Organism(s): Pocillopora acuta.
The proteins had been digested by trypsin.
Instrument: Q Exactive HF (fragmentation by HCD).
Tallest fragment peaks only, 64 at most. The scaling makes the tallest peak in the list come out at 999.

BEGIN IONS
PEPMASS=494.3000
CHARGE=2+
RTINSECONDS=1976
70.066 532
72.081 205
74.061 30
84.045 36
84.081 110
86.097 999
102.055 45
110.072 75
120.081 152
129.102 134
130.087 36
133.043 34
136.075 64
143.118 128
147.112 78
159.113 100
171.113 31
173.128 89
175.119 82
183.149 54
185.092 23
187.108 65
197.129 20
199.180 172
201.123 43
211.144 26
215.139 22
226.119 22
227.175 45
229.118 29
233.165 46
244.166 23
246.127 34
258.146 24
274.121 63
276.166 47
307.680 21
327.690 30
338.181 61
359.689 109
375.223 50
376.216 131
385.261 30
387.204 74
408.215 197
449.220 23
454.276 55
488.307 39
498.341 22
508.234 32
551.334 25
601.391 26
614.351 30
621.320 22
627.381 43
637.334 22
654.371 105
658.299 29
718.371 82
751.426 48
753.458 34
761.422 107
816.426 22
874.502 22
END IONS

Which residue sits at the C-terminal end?
It is lysine (K).

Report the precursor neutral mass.
986.585 Da, the result of (m/z minus 1.00728) times 2.

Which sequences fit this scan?
LLC(cam)IIVEK - 99%

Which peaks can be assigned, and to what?
72.08 (imm. V); 84.05 (imm. E-H2O); 84.08 (imm. K-NH3); 86.10 (imm. L/I); 102.06 (imm. E); 129.10 (y1-H2O); 130.09 (y1-NH3); 133.04 (imm. C(cam)); 147.11 (y1); 199.18 (a2); 227.18 (b2); 258.15 (y2-H2O); 375.22 (y3); 387.20 (b3); 488.31 (y4); 601.39 (y5); 761.42 (y6); 874.50 (y7)

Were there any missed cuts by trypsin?
No.